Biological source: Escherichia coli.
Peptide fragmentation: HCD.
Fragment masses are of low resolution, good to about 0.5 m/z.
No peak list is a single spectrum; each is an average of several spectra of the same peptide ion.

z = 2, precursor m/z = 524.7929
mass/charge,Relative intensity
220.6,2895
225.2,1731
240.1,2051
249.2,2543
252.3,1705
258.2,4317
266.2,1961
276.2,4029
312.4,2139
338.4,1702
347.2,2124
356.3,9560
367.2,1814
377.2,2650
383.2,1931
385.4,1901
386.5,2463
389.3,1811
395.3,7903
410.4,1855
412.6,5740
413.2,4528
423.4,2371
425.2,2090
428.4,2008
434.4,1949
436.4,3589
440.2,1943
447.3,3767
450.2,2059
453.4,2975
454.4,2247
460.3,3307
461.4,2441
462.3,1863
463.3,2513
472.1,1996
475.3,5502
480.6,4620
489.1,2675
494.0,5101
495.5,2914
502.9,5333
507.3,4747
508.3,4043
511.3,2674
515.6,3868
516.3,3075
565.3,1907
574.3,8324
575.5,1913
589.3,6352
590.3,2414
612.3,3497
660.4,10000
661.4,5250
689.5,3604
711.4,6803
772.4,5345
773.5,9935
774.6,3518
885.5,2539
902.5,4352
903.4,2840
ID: Q[-17.0265]LLHNALEK
Posterior probability: 0.99
Elemental formula: C47H77N13O14; Calculated monoisotopic mass: 1047.5713 Da; Bonds covered: 7 of 8; From protein: Putative gluconeogenesis factor (ybhK, P75767); Organism: Escherichia coli
Peaks accounted for:
| m/z | ion |
|---|---|
| 276.2 | y2 +EK |
| 389.3 | y3 +L |
| 460.3 | y4 +A |
| 574.3 | y5 +N |
| 711.4 | y6 +H |
| 356.3 | y6^2+ |
| 225.2 | b2 +Q[-17.0265]L |
| 338.4 | b3 +L |
| 475.3 | b4 +H |
| 589.3 | b5 +N |
| 660.4 | b6 +A |
| 773.5 | b7 +L |
| 902.5 | b8 +E |
| 885.5 | b8-17 |
| 515.6 | precursor-18^2+ |
| 575.5 | y5 isotope |
| 590.3 | b5 isotope |
| 661.4 | b6 isotope |
| 774.6 | b7 isotope |
| 903.4 | b8 isotope |